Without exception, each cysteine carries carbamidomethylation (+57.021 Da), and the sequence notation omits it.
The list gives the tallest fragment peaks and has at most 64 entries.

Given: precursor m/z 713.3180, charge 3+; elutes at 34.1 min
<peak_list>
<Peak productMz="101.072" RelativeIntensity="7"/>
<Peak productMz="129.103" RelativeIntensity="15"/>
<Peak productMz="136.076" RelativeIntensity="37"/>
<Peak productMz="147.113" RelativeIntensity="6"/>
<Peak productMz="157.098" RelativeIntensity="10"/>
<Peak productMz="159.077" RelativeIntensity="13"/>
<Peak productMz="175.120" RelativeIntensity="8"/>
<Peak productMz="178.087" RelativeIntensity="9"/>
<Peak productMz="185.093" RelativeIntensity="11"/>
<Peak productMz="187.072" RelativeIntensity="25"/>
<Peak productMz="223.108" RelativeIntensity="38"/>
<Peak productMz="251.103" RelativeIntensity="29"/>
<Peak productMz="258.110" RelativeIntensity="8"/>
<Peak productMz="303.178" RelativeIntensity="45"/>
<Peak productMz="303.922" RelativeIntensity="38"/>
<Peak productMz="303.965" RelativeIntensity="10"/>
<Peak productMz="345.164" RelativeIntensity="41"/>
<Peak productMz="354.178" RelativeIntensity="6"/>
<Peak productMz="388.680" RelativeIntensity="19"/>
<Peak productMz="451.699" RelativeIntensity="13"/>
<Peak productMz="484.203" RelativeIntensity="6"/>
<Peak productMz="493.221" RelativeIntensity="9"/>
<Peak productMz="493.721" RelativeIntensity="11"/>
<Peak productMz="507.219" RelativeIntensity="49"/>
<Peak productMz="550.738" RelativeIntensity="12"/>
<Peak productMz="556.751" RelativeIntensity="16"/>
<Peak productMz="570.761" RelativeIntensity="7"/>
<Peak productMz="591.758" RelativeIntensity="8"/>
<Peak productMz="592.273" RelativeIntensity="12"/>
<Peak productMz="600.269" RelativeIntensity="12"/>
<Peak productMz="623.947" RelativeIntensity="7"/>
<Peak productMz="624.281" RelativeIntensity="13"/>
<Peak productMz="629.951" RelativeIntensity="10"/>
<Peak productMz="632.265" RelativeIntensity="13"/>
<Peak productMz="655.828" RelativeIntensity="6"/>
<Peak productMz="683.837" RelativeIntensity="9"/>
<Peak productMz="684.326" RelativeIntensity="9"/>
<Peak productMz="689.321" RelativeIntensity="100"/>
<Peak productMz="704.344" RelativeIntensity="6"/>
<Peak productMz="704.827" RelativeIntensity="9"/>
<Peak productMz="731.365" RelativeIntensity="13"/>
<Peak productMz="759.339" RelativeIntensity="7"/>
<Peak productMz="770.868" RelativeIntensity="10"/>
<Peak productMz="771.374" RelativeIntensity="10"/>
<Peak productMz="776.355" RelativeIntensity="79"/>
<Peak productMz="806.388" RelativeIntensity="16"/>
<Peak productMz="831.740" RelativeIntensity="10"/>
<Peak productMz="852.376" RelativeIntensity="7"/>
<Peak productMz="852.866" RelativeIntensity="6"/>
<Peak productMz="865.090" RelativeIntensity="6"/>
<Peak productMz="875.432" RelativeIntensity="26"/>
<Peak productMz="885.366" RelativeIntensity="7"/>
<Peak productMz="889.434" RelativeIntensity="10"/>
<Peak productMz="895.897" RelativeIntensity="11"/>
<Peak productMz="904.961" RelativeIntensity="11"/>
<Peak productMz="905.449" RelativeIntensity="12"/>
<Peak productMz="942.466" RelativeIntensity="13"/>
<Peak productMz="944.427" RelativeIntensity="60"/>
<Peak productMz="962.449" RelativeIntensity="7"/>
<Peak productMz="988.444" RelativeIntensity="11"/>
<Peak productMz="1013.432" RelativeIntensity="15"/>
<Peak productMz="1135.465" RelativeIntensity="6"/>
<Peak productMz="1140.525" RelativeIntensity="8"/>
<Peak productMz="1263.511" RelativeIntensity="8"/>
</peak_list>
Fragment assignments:
y1 +R 175.120
y2 +Q 303.178
y5 +SSD 592.273
y6 +P 689.321
y6++ 345.164
y7 +S 776.355
y7++ 388.680
y8 +V 875.432
y14++ 759.339
y16++ +GE 852.376
y17++ +S 895.897
y18++ +P 944.427
y18+++ 629.951
b2 +YS 251.103
b11 1135.465
b12 +Q 1263.511
b12++ 632.265
a2 223.108
internal SP-CO 157.098
internal GE-CO 159.077
internal SP 185.093
internal GE 187.072
imm. Q 101.072
imm. Y 136.076
Ranking:
* YSPSGERDDAGQVSPSSDQR | confident
Modified residues: none | Calculated mass: 2136.9308 Da | Bond coverage: 11 of 19 | Source protein: Synemin (Synm, Q70IV5) | Residues: 1074-1093 | Species: Mus musculus

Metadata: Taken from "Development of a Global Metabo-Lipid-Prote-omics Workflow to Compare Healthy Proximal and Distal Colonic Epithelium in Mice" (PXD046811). Species: Mus musculus. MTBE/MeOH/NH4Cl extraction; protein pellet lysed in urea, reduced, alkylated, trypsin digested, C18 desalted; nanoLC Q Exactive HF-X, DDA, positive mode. Experimental condition: genotype: wild type; health: healthy. Cleaved with trypsin. The instrument in this experiment was Q Exactive HF-X; ions were fragmented by HCD.